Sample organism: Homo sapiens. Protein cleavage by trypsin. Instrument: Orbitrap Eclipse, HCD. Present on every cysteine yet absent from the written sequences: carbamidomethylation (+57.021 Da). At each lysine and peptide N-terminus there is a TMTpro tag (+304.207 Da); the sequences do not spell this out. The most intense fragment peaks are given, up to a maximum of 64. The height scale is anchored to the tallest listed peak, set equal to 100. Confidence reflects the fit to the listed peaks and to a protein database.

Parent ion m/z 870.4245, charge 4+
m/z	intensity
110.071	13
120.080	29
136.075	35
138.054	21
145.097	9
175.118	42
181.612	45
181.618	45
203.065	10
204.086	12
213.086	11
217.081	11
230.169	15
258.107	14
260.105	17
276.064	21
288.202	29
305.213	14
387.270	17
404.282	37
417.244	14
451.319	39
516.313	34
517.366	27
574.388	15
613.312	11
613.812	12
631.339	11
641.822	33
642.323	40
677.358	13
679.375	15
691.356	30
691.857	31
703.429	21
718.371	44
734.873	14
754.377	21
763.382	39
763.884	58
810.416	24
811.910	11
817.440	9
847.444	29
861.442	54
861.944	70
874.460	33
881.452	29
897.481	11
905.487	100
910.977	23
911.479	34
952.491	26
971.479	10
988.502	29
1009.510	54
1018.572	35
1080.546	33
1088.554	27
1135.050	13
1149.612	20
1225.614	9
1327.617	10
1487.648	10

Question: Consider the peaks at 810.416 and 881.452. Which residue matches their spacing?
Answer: Between the peaks lies a gap of 71.036, matching alanine (A), for which the residue mass is 71.037.

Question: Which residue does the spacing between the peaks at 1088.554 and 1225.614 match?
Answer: The residue matching the gap of 137.060 is histidine (H), residue mass 137.059.

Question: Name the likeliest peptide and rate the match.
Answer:
  ESTFGYVHGVSGPVVTACDMAGAAMYELVR (prob. 99%)

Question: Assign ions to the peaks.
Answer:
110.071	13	imm H
120.080	29	imm F
136.075	35	imm Y
138.054	21	unassigned
145.097	9	unassigned
175.118	42	y1
181.612	45	unassigned
181.618	45	unassigned
203.065	10	unassigned
204.086	12	unassigned
213.086	11	unassigned
217.081	11	unassigned
230.169	15	unassigned
258.107	14	unassigned
260.105	17	internal-MAG
276.064	21	unassigned
288.202	29	unassigned
305.213	14	cleaved tag
387.270	17	y3
404.282	37	unassigned
417.244	14	unassigned
451.319	39	unassigned
516.313	34	y4
517.366	27	unassigned
574.388	15	unassigned
613.312	11	b8^2+
613.812	12	b8^2+ M+1
631.339	11	unassigned
641.822	33	b9^2+
642.323	40	b9^2+ M+1
677.358	13	unassigned
679.375	15	y5
691.356	30	b10^2+
691.857	31	b10^2+ M+1
703.429	21	unassigned
718.371	44	unassigned
734.873	14	b11^2+
754.377	21	b12-H2O^2+
763.382	39	b12^2+
763.884	58	b12^2+ M+1
810.416	24	y6
811.910	11	b13^2+
817.440	9	unassigned
847.444	29	unassigned
861.442	54	b14^2+
861.944	70	b14^2+ M+1
874.460	33	unassigned
881.452	29	y7
897.481	11	unassigned
905.487	100	unassigned
910.977	23	b15^2+
911.479	34	b15^2+ M+1
952.491	26	y8
971.479	10	b6-H2O
988.502	29	unassigned
1009.510	54	y9
1018.572	35	unassigned
1080.546	33	y10
1088.554	27	b7
1135.050	13	unassigned
1149.612	20	unassigned
1225.614	9	b8
1327.617	10	unassigned
1487.648	10	unassigned

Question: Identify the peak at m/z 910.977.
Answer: What appears at m/z 910.977 is b15^2+, namely the first 15 residues (ESTFGYVHGVSGPVV), charge 2+.

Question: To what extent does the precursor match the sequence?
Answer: The error is -0.1 ppm relative to the theoretical m/z of 870.4246.

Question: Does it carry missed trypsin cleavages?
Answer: Zero.

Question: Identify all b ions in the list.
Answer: b7, b8, b9, b10, b11, b12, b13, b14 and b15.